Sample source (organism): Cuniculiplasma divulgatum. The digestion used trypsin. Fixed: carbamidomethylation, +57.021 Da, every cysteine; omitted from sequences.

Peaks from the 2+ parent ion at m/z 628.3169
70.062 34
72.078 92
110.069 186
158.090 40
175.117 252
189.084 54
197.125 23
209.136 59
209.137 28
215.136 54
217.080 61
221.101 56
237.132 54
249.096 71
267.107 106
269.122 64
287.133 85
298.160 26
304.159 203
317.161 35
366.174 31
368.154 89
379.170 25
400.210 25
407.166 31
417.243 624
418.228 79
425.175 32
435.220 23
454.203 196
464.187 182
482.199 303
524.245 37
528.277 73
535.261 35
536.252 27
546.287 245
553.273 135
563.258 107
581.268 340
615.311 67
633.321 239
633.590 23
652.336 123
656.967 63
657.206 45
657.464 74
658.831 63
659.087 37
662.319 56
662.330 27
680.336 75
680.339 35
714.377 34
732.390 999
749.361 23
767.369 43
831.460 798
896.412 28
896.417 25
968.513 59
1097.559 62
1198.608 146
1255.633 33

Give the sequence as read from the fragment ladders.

Converting the precursor at m/z 628.3169 (2+) to neutral mass gives 1254.619 Da.

From the C-terminus, the y series, with water plus one proton (19.018) as its origin:
y1 175.117: +156.099 = R
y2 304.159: +129.042 = E
y3 417.243: +113.084 = L/I
y4 546.287: +129.044 = E
y5 633.321: +87.034 = S
y6 732.390: +99.069 = V
y7 831.460: +99.070 = V
y8 968.513: +137.053 = H
y9 1097.559: +129.046 = E
y10 1198.608: +101.049 = T
Last y ion to whole peptide (MH+): 57.02 = G

Start at 1.007 (a proton) and follow the b series from the N-terminus:
b? 425.175: +424.168 = a stretch of undetermined residues
b? 524.245: +99.070 = V

The spectrum is assigned to GTEHVVSEIER, calculated mass 1254.620 Da. Note that the steps do not separate L from I.

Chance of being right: 0.99
Interpreted peaks: immonium H at 110.069, y1-NH3 at 158.090, y1 at 175.117, internal HV-CO at 209.137, internal SE at 217.080, internal HV at 237.132, internal EH-H2O at 249.096, internal EH at 267.107, y2-NH3 at 287.133, y2 at 304.159, y5++ at 317.161, internal EHV at 366.174, internal TEH at 368.154, b4-H2O at 407.166, y3 at 417.243, b4 at 425.175, b5 at 524.245, y4-H2O at 528.277, y4 at 546.287, y5-H2O at 615.311, y5 at 633.321, y6-H2O at 714.377, y6 at 732.390, y7 at 831.460, y8 at 968.513, y9 at 1097.559, y10 at 1198.608, precursor at 1255.633